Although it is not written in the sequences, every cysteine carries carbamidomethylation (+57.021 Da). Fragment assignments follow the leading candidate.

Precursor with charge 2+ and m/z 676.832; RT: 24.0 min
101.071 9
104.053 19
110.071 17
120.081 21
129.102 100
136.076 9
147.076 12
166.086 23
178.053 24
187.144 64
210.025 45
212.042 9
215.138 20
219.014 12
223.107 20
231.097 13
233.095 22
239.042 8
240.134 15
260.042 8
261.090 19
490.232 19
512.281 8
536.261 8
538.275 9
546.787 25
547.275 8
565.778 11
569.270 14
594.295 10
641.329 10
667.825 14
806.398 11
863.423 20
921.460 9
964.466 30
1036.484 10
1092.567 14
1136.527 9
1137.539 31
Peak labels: 166.086 (y1 +F), 223.107 (y2 +G), 806.398 (y7), 863.423 (y8 +G), 964.466 (y9 +T), 1092.567 (y10 +K), 546.787 (y10 2+), 261.090 (b2 +ME), 490.232 (b4 +KT), 565.778 (b10 2+), 594.295 (b11 2+ +G), 538.275 (y10-NH3 2+), 233.095 (a2), 667.825 (parent-H2O 2+), 101.071 (Imm-Q), 104.053 (Imm-M), 120.081 (Imm-F)
ID: MEKTGPKQTEGF
Confidence: very strong, 99%
Chemical formula: C58H93N15O20S
Theoretical neutral mass: 1351.6442 Da
Matched intensity: 39%
Bond coverage: 6 of 11
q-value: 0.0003
From protein: Arf-GAP with dual PH domain-containing protein 1 (ADAP1, O75689)
Organism: Homo sapiens
Order not shown by the fragments: M1-E2, P6-E10

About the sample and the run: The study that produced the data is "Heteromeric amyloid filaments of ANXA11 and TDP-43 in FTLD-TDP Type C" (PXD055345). The material is from Homo sapiens. Sample conditions: material: prefrontal cortex, sarkosyl-insoluble filament extract; clinical group: FTLD-TDP type C; extract: sarkosyl-insoluble, chymotrypsin digest; fraction: 1. Protease: chymotrypsin. MS2 spectra: HCD, acquired on Q Exactive Plus.